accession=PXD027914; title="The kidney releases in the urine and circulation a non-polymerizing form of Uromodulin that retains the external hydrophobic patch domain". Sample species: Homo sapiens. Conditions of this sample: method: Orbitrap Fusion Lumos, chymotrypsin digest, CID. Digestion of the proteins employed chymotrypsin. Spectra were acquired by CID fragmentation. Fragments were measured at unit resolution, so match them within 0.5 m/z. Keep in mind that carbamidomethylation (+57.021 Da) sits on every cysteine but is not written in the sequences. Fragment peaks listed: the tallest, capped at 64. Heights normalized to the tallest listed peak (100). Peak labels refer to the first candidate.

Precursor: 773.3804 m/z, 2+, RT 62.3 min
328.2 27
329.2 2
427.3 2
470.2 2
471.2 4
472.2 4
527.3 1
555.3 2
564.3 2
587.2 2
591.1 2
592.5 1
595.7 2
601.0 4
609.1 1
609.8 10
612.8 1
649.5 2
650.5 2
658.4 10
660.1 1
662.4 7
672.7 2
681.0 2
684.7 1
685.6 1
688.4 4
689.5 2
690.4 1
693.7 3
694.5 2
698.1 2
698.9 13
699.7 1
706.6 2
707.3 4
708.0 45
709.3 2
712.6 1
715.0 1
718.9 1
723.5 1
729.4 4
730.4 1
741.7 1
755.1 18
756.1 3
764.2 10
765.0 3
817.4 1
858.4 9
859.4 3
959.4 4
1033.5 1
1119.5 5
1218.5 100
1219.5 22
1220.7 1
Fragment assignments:
328.2 → y3
427.3 → y4
609.8 → b12++
658.4 → b7
681.0 → y13++
688.4 → y6
689.5 → y6 13C
698.9 → b14-H2O++
708.0 → b14++
729.4 → b8
730.4 → b8 13C
764.2 → precursor-H2O++
858.4 → b9
859.4 → b9 13C
959.4 → b10
1119.5 → b11
1218.5 → b12
1219.5 → b12 13C
Suggested sequence: GQGGARMAETCVPVL 0.99
Elemental formula: C63H108N20O21S2; Matched intensity: 74%; Cleavages seen: 8 of 14; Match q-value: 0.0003; Protein's organism: Homo sapiens; Precursor neutral mass: 1544.746 Da; Specificity: one end was not made by the enzyme; Order not fixed by the main ion series: G1-Q2, G3-M7, P13-V14